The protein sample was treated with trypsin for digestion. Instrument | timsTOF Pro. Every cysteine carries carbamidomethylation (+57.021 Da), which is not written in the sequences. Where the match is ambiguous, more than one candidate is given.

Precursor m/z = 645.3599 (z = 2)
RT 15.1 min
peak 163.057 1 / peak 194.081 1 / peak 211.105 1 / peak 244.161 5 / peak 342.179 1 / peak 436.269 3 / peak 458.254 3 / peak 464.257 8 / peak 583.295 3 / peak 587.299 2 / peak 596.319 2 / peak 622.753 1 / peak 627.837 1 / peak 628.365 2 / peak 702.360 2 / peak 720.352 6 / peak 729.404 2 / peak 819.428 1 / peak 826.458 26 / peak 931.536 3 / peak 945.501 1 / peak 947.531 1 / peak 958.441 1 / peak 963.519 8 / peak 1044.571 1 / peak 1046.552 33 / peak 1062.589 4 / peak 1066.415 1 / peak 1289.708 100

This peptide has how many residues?
Peptide length = 12 residues.

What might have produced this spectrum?
VQVHPTGLVDPK 0.99

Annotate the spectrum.
- b2-NH3, 211.105
- y2, 244.161
- y4, 458.254
- b4, 464.257
- y6, 628.365
- b7-NH3, 702.360
- y7, 729.404
- y8, 826.458
- b9, 931.536
- y9-H2O, 945.501
- y9, 963.519
- y10-H2O, 1044.571
- b10, 1046.552
- y10, 1062.589
- p, 1289.708

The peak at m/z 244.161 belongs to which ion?
Peak m/z 244.161 -> y2: the last 2 residues (PK), charge 1+.

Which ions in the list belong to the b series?
b4, b9 and b10.